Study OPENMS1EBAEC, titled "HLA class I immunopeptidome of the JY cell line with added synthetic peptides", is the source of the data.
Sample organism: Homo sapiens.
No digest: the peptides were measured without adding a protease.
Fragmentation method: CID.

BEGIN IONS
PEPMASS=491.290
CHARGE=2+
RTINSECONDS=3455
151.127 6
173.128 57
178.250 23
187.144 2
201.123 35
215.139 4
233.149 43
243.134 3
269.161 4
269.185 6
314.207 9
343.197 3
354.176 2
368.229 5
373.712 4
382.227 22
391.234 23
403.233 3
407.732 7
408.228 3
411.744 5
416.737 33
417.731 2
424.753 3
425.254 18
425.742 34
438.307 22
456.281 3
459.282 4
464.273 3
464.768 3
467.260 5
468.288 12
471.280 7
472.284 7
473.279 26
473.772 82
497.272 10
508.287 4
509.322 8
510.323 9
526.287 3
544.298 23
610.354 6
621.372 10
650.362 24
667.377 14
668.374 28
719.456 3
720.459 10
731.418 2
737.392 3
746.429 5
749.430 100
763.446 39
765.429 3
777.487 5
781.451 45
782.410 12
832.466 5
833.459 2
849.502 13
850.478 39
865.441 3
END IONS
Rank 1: SLIGHLQTL, confident, 99%
Formula: C44H76N12O13
Theoretical neutral mass: 980.5655 Da
Protein's organism: Homo sapiens
Precursor neutral mass: 980.565 Da
Order not fixed by the main ion series: S1-L2, G4-H5
Fragment annotation: a2 (173.128), b2 (201.123), y2-H2O (215.139), y2 (233.149), b3 (314.207), y3-H2O (343.197), y7-H2O++ (382.227), y7++ (391.234), b8-H2O++ (416.737), b8++ (425.742), y4-H2O (456.281), b5 (508.287), b6 (621.372), y6-H2O (650.362), y6 (668.374), b7-H2O (731.418), b7 (749.430), y7-H2O (763.446), y7 (781.451), b8-H2O (832.466), b8 (850.478)